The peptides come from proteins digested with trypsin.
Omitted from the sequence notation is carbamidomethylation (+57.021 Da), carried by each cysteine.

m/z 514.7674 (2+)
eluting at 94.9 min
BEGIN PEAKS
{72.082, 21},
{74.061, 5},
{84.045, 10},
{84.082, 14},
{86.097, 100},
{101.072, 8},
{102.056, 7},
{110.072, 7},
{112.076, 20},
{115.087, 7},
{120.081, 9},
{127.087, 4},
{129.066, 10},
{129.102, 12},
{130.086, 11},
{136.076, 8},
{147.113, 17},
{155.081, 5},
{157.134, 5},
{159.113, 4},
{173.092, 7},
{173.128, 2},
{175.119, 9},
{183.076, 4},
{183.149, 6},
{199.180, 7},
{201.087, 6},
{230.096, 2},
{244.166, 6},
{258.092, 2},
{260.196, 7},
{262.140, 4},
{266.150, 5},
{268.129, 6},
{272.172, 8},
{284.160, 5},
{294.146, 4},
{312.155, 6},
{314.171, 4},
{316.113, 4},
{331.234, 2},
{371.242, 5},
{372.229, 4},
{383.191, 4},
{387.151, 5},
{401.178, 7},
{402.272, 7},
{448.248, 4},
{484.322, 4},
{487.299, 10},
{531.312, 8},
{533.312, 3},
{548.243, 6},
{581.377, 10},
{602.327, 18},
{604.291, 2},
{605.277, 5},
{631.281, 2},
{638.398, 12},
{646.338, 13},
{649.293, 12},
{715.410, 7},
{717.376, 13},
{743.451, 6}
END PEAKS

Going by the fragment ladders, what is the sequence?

A precursor at m/z 514.7674 with charge 2+ means a neutral mass of 1027.520 Da.

The y series goes from the C-terminus, and its starting value is water plus a proton (19.018):
y1 147.113: +128.095 = K
y2 260.196: +113.083 = L/I
y3 331.234: +71.038 = A
y4 402.272: +71.038 = A
y5 531.312: +129.040 = E
y6 646.338: +115.026 = D
y7 717.376: +71.038 = A
Going from the last y ion to the whole peptide (MH+): 311.15 = a gap, not read here

The b series goes from the N-terminus, and its starting value is a proton (1.007):
b ion 312.155: +311.148 = a gap, not read here
b ion 383.191: +71.036 = A

What the steps support is (311.148 Da)ADEAALK; they leave the rest open. I and L are not distinguished.

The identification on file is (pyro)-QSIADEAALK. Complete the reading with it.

Gap 311.148 -> (pyro)-QSI (311.148)
Whole peptide: calculated 1027.519 Da, measured 1027.520.

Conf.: 0.99
Peak labels: {"immonium L/I": 86.097, "y1": 147.113, "immonium K-NH3": 84.082, "y7": 717.376, "y6": 646.338, "y1-H2O": 129.102, "y1-NH3": 130.086, "a1": 84.045, "immonium Q": 101.072, "y5": 531.312, "y4": 402.272, "y2": 260.196, "immonium E": 102.056, "b3": 312.155, "a3": 284.160, "int. ADEA": 387.151, "b3-H2O": 294.146, "int. ADE": 316.113, "b4": 383.191, "y3": 331.234}